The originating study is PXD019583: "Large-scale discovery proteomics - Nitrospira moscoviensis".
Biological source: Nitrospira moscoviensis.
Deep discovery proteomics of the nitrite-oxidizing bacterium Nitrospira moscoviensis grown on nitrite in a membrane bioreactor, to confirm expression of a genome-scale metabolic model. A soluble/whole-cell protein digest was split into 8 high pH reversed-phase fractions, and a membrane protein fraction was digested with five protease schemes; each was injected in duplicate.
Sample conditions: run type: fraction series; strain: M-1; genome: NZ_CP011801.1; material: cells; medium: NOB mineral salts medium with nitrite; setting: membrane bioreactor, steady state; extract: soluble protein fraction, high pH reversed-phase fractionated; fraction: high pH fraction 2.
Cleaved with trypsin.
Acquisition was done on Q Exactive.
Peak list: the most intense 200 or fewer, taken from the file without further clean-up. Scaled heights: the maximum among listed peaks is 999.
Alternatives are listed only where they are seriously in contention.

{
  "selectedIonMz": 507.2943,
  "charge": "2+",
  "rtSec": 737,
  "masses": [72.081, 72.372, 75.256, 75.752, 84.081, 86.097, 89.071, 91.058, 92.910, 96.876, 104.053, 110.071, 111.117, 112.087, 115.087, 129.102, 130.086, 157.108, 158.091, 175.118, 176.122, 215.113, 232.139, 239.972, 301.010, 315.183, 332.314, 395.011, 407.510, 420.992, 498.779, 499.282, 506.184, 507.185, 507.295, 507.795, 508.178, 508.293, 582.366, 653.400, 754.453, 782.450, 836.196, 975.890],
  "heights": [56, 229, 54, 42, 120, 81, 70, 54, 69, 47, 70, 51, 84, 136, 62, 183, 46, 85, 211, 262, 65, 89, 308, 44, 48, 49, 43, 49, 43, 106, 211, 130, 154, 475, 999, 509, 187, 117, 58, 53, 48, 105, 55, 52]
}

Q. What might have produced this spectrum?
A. RQILAAEGR (prob. 0.99)

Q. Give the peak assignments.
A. 86.10 L/I immonium | 112.09 R-NH3 immonium | 157.11 y1-H2O | 158.09 y1-NH3 | 175.12 y1 | 176.12 y1+i | 215.11 y2-NH3 | 232.14 y2 | 498.78 prec-NH3(2+) | 499.28 prec-NH3(2+)+i | 507.30 prec(2+) | 507.80 prec(2+)+i | 508.29 prec(2+)+2i | 582.37 b5 | 653.40 b6 | 754.45 a7 | 782.45 b7

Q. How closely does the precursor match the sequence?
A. We calculate m/z 507.2962, so the error is -3.7 ppm.